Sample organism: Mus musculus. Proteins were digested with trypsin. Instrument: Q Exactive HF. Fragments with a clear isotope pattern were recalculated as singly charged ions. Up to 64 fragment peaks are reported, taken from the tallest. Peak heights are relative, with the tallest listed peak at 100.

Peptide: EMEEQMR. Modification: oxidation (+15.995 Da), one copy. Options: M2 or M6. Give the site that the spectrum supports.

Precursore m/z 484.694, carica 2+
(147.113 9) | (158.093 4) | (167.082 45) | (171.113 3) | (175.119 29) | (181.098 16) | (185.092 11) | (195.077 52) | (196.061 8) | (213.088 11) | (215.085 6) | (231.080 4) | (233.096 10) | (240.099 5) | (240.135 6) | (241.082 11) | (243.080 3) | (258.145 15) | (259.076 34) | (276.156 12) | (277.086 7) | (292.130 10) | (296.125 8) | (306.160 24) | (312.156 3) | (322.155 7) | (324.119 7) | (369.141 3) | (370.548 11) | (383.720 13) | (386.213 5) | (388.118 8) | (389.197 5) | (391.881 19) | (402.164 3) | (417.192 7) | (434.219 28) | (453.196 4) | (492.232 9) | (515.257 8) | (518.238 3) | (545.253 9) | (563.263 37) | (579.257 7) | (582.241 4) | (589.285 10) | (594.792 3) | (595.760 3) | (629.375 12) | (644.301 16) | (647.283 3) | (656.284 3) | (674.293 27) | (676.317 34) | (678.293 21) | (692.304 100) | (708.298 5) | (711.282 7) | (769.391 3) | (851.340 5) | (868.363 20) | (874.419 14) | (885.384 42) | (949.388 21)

ion(s): y3 at 434.219, y4 at 563.263 and y5 at 692.304 | fits: M2 | does not fit: M6. Answer: M2 (EM(+15.99)EEQMR).

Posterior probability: 99%
Fragment annotation: {"y1-NH3": 158.093, "y1": 175.119, "b2-CH4SO": 213.088, "b2-H2O": 259.076, "b2": 277.086, "y2": 306.160, "b3-H2O": 388.118, "y3-NH3": 417.192, "y3": 434.219, "y4-H2O": 545.253, "y4": 563.263, "y5-H2O": 674.293, "y5": 692.304}